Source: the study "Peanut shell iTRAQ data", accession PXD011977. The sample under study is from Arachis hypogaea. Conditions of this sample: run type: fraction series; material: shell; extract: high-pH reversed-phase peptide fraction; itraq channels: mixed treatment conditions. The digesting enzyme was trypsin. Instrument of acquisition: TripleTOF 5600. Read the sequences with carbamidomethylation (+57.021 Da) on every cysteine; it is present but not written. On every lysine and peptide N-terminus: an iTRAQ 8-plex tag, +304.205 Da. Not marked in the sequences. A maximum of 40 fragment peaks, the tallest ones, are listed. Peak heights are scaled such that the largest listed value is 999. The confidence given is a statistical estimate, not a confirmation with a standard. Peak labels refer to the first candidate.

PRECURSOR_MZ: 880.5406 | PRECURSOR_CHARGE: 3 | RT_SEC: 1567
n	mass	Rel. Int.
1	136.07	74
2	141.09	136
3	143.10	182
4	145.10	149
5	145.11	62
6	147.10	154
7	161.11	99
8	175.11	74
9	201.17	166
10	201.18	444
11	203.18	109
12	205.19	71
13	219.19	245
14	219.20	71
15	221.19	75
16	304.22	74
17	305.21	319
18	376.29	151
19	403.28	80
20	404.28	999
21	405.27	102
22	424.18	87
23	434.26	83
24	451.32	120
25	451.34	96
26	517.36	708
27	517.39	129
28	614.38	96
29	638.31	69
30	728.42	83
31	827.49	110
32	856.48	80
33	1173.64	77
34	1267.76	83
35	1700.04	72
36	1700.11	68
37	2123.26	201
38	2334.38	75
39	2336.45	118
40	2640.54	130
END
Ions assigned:
y1 +K	451.32
y2 +Y	614.38
y3 +N	728.42
y4 +V	827.49
y9	1700.04
b1 +V	404.28
b2 +I	517.36
a1	376.29
int(PGPGD)	424.18
int(PGPGDK)	856.48
Call: VIPGPGDKPMIVVNYK - near certain, 98%
Formula: C101[13C]21H203N28[15N]3O30S | Error: +13.3 ppm | Intensity explained: 40% | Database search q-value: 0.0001 | From protein: Heat shock cognate 70 kDa protein (Ahy_B03g068396, A0A445A9Y6) | Residues: 105-120 | Taxon: Arachis hypogaea